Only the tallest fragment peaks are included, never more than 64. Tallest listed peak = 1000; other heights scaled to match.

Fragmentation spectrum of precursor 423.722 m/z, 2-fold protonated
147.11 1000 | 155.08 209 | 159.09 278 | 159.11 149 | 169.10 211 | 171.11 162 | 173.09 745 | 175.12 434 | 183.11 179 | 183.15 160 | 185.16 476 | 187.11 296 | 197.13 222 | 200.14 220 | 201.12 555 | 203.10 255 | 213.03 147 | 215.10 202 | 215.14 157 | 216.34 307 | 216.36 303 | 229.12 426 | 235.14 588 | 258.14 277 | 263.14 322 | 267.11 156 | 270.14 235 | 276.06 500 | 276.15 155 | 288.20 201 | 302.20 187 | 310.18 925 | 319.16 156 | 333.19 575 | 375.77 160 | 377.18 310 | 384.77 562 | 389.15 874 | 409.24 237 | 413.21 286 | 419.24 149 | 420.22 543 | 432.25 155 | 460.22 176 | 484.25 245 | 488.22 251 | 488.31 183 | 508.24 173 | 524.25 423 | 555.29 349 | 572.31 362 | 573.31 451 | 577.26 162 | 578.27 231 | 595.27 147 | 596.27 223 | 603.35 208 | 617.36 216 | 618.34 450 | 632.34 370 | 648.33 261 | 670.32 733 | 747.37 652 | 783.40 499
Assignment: VDAEVWK (95%)
Bond coverage: 5 of 6 | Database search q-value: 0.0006
Identified fragments: 147.11 [y(1)] | 333.19 [y(2)] | 432.25 [y(3)] | 632.34 [y(5)] | 747.37 [y(6)] | 215.10 [b(2)] | 187.11 [a(2)] | 258.14 [a(3)] | 159.09 [immonium W]
Likely interfering peptide: C(cam)DLVLDAAHEK, 3+, precursor 424.21. Ions: 276.06 [b(2)] | 276.15 [y(2)] | 389.15 [b(3)] | 413.21 [y(3)] | 484.25 [y(4)] | 488.22 [b(4)] | 555.29 [y(5)] | 670.32 [y(6)] | 783.40 [y(7)]

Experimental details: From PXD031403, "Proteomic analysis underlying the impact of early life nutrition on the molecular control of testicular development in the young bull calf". Sample: Bos taurus. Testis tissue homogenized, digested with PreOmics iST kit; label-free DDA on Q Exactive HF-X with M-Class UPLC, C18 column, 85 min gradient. Sample details: material: testes parenchyma. Proteins were cut into peptides with trypsin. MS2 fragmentation method: HCD.